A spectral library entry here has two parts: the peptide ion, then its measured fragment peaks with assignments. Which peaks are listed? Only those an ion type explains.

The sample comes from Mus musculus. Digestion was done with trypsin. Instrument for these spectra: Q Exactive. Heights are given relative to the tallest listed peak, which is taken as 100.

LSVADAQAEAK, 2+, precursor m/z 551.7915
peak 84.044 / 10.8 = E-H2O immonium
peak 84.080 / 27.7 = K-NH3 immonium
peak 86.096 / 100.0 = L/I immonium
peak 88.039 / 8.6 = D immonium
peak 129.102 / 32.4 = y1-H2O
peak 173.129 / 7.1 = a2
peak 201.121 / 10.9 = b2
peak 282.179 / 6.7 = b3-H2O
peak 617.321 / 7.8 = y6
peak 732.342 / 9.3 = y7
peak 803.379 / 18.3 = y8
peak 989.484 / 6.0 = y10
Probability correct: 99%